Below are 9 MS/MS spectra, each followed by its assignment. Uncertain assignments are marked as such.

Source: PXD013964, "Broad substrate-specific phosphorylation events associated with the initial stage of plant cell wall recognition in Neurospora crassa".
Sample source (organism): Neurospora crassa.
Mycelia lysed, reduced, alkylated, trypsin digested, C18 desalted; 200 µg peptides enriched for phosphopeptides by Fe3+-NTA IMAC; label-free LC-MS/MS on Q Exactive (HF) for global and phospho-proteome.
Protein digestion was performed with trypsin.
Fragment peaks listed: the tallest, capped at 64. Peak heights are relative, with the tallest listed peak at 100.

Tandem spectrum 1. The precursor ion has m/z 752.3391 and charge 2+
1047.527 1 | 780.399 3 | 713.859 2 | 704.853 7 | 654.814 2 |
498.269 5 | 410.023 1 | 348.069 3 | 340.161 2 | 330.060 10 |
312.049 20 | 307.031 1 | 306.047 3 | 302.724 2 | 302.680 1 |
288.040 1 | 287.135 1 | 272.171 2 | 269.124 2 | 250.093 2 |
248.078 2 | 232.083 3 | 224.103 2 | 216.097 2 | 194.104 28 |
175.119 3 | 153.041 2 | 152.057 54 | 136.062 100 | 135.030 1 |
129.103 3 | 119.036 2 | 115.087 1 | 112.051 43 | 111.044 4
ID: QSAAPTS(+79.97)PGQPPER via the M+1 peak (likely); QSAAPT(+79.97)SPGQPPER via the M+1 peak (long shot)
Peaks accounted for, taking the likeliest candidate:
ion	m/z
y(1)	175.119
b(2)	216.097
b(3)-18	269.124
b(3)	287.135
b(4)-18	340.161
y(4)	498.269
y(7)	780.399
y(10)-98	1047.527

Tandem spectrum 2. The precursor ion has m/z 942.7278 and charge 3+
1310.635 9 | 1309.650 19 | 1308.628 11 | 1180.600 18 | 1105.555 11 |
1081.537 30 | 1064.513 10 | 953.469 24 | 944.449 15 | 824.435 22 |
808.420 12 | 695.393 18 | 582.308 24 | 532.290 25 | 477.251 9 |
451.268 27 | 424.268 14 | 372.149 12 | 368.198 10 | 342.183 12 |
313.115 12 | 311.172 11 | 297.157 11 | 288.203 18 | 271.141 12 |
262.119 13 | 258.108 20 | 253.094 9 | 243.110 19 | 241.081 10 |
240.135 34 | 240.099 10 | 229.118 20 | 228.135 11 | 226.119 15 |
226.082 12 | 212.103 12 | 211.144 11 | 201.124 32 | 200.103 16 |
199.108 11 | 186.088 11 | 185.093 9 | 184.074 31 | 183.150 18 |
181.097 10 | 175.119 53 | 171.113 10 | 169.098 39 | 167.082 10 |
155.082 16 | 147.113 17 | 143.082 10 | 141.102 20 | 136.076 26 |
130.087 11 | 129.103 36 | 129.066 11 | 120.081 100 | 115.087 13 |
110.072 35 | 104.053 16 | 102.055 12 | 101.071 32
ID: S(+79.97)DQSDEENAAFNQEVQEELMYLR via the M+1 peak (likely); SDQS(+79.97)DEENAAFNQEVQEELMYLR via the M+1 peak (long shot)
Peaks accounted for, taking the likeliest candidate:
ion	m/z
Q immonium	101.071
E immonium	102.055
M immonium	104.053
F immonium	120.081
Y immonium	136.076
y(1)	175.119
y(2)	288.203
b(3)-98	313.115
NQE internal	372.149
y(3)	451.268
y(4)	582.308
y(5)	695.393
y(6)	824.435
y(7)	953.469
y(8)-17	1064.513
y(8)	1081.537
y(9)	1180.600
y(10)	1309.650

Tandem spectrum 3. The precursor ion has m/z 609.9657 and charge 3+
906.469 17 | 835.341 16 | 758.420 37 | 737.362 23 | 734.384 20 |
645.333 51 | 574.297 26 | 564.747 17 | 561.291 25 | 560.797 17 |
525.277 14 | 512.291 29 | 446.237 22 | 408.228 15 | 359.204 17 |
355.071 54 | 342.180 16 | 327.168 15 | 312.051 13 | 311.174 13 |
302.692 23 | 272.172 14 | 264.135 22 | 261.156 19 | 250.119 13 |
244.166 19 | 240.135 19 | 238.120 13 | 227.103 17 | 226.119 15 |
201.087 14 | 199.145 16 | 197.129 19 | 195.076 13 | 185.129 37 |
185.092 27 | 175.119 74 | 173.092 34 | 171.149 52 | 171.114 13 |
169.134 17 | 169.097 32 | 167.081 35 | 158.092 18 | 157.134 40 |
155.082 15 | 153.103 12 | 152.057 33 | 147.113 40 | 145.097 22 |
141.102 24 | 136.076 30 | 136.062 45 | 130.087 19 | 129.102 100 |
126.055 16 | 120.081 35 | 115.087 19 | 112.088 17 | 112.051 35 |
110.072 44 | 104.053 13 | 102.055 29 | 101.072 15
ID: GRSS(+79.97)VATSEIIAQSPSR via the M+2 peak (long shot); GRSSVATS(+79.97)EIIAQSPSR via the M+2 peak (long shot); GRS(+79.97)SVATSEIIAQSPSR via the M+2 peak (long shot); GRSSVAT(+79.97)SEIIAQSPSR via the M+2 peak (long shot)
Peaks accounted for, taking the likeliest candidate:
ion	m/z
Q immonium	101.072
E immonium	102.055
R-17 immonium	112.088
y(1)-17	158.092
y(1)	175.119
y(3)-17	342.180
y(3)	359.204
y(4)	446.237
y(5)	574.297
y(6)	645.333
y(7)	758.420

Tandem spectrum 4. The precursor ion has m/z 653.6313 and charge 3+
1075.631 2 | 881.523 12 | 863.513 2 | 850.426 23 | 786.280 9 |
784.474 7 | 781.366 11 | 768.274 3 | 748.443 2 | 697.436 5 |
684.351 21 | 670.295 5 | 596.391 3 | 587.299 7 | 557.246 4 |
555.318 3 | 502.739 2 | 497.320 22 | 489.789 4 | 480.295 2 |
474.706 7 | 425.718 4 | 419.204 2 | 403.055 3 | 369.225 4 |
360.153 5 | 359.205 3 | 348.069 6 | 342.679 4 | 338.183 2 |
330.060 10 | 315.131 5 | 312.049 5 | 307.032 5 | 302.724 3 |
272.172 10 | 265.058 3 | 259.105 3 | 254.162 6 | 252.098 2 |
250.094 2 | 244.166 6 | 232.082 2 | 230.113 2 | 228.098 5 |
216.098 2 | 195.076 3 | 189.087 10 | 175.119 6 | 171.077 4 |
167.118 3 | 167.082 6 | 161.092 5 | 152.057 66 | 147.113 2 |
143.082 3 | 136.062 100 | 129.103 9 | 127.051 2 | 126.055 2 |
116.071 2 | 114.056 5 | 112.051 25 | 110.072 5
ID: ISVQRSHS(+79.97)AMGSHGGNPR via the M+1 peak (long shot); IS(+79.97)VQRSHSAMGSHGGNPR via the M+1 peak (long shot); ISVQRS(+79.97)HSAMGSHGGNPR via the M+1 peak (long shot)
Peaks accounted for, taking the likeliest candidate:
ion	m/z
H immonium	110.072
y(1)	175.119
y(2)-18	254.162
y(2)	272.172
y(8)	781.366

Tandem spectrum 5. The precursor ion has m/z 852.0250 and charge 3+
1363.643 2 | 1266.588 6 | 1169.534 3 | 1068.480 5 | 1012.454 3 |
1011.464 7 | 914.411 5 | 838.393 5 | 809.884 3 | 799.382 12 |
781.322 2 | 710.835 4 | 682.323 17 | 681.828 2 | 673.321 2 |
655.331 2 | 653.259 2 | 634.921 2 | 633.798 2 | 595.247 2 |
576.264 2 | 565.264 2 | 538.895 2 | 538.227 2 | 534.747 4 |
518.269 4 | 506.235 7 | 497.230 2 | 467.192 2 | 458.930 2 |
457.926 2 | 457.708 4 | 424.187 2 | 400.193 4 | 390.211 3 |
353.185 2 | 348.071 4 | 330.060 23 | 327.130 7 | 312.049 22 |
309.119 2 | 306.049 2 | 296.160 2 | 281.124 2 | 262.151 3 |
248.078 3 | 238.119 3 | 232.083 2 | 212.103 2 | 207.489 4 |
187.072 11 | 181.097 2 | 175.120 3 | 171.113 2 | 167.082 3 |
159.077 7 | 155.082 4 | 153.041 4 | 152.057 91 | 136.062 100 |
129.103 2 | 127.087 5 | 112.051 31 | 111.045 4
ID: DAASPNDQGPT(+79.97)GPPTGPN(+0.98)GSHQQSR (very likely)
Modifications: phosphorylation on T11 and deamidation on N18
Calculated mass: 2553.0518 Da
Error: +0.6 ppm
Share of listed intensity explained: 29%
Peaks accounted for:
ion	m/z
a(2)	159.077
y(1)	175.120
b(2)	187.072
y(2)	262.151
PPT internal	296.160
b(4)-18	327.130
GPPT internal	353.185
y(3)	390.211
y(7)^2	400.193
b(5)-18	424.187
y(8)^2	457.708
y(9)-18^2	497.230
y(9)^2	506.235
y(4)	518.269
y(10)^2	534.747
b(6)-18	538.227
PPTGPN(+0.98) internal	565.264
y(11)-18^2	576.264
y(12)^2	633.798
b(7)-18	653.259
y(5)	655.331
y(13)-18^2	673.321
y(13)^2	682.323
y(14)^2	710.835
y(7)	799.382
y(8)	914.411
y(9)	1011.464
y(10)	1068.480
y(11)	1169.534
y(12)	1266.588
y(13)	1363.643

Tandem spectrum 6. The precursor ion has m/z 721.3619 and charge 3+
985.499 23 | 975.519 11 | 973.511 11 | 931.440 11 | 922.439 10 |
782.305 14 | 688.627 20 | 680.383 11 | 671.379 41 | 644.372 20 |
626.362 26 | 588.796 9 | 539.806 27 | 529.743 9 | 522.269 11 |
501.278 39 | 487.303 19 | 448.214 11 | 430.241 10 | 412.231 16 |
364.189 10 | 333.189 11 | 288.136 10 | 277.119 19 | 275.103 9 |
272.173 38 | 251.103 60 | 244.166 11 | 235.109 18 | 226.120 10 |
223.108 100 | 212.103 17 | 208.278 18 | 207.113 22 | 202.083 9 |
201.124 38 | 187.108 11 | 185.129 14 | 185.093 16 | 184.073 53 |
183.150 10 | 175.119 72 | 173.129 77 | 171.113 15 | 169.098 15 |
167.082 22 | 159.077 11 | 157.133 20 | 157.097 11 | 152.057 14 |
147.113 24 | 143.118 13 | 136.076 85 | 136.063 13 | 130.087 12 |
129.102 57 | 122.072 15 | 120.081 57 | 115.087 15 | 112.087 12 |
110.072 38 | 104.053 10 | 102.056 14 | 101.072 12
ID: SPLHSPLTAS(+79.97)PSYVTLASPR via the M+1 peak (long shot); SPLHSPLTASPSY(+79.97)VTLASPR via the M+1 peak (long shot); SPLHSPLT(+79.97)ASPSYVTLASPR via the M+1 peak (long shot); SPLHSPLTASPS(+79.97)YVTLASPR via the M+1 peak (long shot)
Peaks accounted for, taking the likeliest candidate:
ion	m/z
H immonium	110.072
R-17 immonium	112.087
Y immonium	136.076
a(2)	157.097
b(2)-18	167.082
y(1)	175.119
b(2)	185.093
y(4)-17^2	207.113
y(2)	272.173
YVT internal	364.189
y(4)-18	412.231
y(4)	430.241
b(5)	522.269
y(6)-18	626.362
y(6)	644.372
b(10)-98	973.511
y(9)-18	975.519

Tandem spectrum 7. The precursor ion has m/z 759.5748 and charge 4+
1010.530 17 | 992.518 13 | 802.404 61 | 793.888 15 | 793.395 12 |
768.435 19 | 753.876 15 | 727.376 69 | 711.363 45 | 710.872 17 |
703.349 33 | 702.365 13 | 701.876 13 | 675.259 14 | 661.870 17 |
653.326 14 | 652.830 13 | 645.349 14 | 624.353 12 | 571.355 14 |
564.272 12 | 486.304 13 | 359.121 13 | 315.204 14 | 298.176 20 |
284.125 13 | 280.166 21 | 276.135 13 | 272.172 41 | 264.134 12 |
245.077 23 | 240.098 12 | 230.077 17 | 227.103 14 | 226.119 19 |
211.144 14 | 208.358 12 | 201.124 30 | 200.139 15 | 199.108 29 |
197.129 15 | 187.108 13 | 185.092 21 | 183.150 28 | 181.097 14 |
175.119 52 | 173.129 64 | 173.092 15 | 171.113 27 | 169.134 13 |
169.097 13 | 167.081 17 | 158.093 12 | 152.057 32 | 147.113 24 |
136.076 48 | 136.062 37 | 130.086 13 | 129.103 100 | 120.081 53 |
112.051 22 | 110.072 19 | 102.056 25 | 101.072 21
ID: GGDEQPEGFEDATPTTS(+79.97)GPSSGHSPTRPR via the M+1 peak (toss-up); GGDEQPEGFEDATPTTSGPSSGHS(+79.97)PTRPR via the M+1 peak (long shot); GGDEQPEGFEDATPTTSGPS(+79.97)SGHSPTRPR via the M+1 peak (long shot); GGDEQPEGFEDATPTTSGPSS(+79.97)GHSPTRPR via the M+1 peak (long shot)
Peaks accounted for, taking the likeliest candidate:
ion	m/z
Q immonium	101.072
E immonium	102.056
H immonium	110.072
F immonium	120.081
y(1)-17	158.093
y(1)	175.119
b(3)	230.077
y(2)	272.172
PEG internal	284.125
b(4)	359.121
y(13)-98^2	652.830
y(13)-98^2 13C	653.326
PEGFED internal	675.259
y(14)-98^2	703.349
y(15)-98^2	753.876
y(16)-98^2	802.404

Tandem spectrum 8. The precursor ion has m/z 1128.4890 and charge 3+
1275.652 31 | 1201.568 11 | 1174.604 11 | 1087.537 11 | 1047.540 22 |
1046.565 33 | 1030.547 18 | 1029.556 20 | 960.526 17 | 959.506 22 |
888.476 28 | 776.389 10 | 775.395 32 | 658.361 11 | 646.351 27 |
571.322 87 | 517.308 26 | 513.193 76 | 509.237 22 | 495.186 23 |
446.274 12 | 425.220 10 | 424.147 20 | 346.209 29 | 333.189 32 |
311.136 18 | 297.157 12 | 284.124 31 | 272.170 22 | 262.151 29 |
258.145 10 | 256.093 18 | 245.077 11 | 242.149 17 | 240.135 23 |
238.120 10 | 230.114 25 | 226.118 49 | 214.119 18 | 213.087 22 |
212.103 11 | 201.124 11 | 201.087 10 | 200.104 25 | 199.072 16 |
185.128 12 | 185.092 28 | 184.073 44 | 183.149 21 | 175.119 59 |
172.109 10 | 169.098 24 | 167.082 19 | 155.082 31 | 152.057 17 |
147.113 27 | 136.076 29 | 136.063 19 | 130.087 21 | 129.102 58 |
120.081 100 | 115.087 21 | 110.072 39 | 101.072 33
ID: EGS(+79.97)EGAPSMGSSFSDLDDASVTQSALEEALASR via the M+2 peak (long shot); EGSEGAPSMGSSFSDLDDAS(+79.97)VTQSALEEALASR via the M+2 peak (long shot); EGSEGAPS(+79.97)MGSSFSDLDDASVTQSALEEALASR via the M+2 peak (long shot); EGSEGAPSMGS(+79.97)SFSDLDDASVTQSALEEALASR via the M+2 peak (long shot)
Peaks accounted for, taking the likeliest candidate:
ion	m/z
Q immonium	101.072
F immonium	120.081
y(1)	175.119
GAP internal	226.118
ASV-18 internal	240.135
b(3)-98	256.093
ASV internal	258.145
y(2)	262.151
y(3)	333.189
y(4)	446.274
b(6)-98	513.193
y(5)	517.308
y(6)	646.351
y(7)	775.395
y(8)	888.476
y(9)	959.506
y(11)	1174.604
y(12)	1275.652

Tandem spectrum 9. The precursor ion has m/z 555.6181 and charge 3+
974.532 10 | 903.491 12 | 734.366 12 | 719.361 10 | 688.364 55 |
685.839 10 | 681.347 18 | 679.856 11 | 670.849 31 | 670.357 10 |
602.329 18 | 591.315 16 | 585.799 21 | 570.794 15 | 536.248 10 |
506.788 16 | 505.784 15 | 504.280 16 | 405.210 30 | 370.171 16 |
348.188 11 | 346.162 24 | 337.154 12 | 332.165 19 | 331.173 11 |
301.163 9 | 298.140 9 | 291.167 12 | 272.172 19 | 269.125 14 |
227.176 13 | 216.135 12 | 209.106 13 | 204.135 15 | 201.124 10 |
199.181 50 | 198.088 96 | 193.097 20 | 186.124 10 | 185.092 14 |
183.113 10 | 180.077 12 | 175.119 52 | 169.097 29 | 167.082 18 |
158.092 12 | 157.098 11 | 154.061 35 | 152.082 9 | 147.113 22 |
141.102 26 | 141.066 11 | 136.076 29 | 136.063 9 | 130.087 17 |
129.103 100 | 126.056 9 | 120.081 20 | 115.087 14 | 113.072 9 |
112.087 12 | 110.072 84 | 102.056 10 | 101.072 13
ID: T(-18.01)GGATPSHASKPSVGGSGK (very likely)
Modifications: dehydration on T1
Calculated mass: 1663.8278 Da
Error: +2.8 ppm
Share of listed intensity explained: 47%
Peaks accounted for:
ion	m/z
H immonium	110.072
a(2)	113.072
y(1)-18	129.103
y(1)-17	130.087
b(2)	141.066
y(1)	147.113
b(3)-18	180.077
y(2)-18	186.124
b(3)	198.088
y(2)	204.135
b(4)	269.125
y(3)	291.167
b(8)-18^2	337.154
b(8)^2	346.162
y(4)	348.188
b(5)	370.171
y(5)	405.210
y(6)	504.280
b(7)-18	536.248
y(7)	591.315
y(8)-18	670.357
y(8)	688.364
y(10)	903.491
y(11)	974.532